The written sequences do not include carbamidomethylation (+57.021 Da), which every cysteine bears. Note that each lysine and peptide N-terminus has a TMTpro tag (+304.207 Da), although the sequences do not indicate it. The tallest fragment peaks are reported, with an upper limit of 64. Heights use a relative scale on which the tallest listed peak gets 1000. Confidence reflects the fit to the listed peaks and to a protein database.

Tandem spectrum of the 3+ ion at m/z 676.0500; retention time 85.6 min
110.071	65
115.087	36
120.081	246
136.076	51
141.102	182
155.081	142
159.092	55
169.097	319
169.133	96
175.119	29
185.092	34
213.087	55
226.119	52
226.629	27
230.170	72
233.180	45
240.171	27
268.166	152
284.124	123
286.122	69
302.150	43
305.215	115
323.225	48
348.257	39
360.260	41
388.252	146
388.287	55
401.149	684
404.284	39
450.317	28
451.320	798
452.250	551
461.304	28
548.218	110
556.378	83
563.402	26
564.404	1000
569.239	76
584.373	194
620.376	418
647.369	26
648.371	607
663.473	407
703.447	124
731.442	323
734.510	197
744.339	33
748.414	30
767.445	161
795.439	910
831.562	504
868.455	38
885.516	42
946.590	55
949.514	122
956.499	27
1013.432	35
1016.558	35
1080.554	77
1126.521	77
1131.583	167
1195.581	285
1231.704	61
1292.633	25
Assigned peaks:
- imm. F, 120.081
- int(PA-CO), 141.102
- int(PG), 155.081
- int(PA), 169.097
- int(DP-CO), 185.092
- int(DP), 213.087
- int(PAV), 268.166
- int(DPA), 284.124
- int(PGM), 286.122
- int(FPG), 302.150
- cleaved tag, 305.215
- int(PGMD), 401.149
- y1, 451.320
- b1, 452.250
- y2, 564.404
- int(PGMDPA), 569.239
- b3-CH4SO, 584.373
- a3, 620.376
- b3, 648.371
- y3, 663.473
- b4-CH4SO, 731.442
- y4, 734.510
- a4, 767.445
- b4, 795.439
- y5, 831.562
- b6-CH4SO, 885.516
- y6, 946.590
- b6, 949.514
- b7-CH4SO, 1016.558
- b7, 1080.554
- b8-CH4SO, 1131.583
- b8, 1195.581
- y9, 1231.704
- b9, 1292.633
Best match: M[+15.9949]PVFPGMDPAVLK, 0.99
PTMs: oxidation on M1
Calculated monoisotopic mass: 2025.1288 Da
Explained intensity: 85%
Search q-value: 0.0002
Species: Rattus norvegicus

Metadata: The origin of the sample is Rattus norvegicus. Recorded for this sample: material: hippocampus; time: aged (70 weeks old at start); tmt mix: ethanol gavage and water gavage rats; fraction: 11. Protease used: trypsin. These spectra were measured on Q Exactive HF.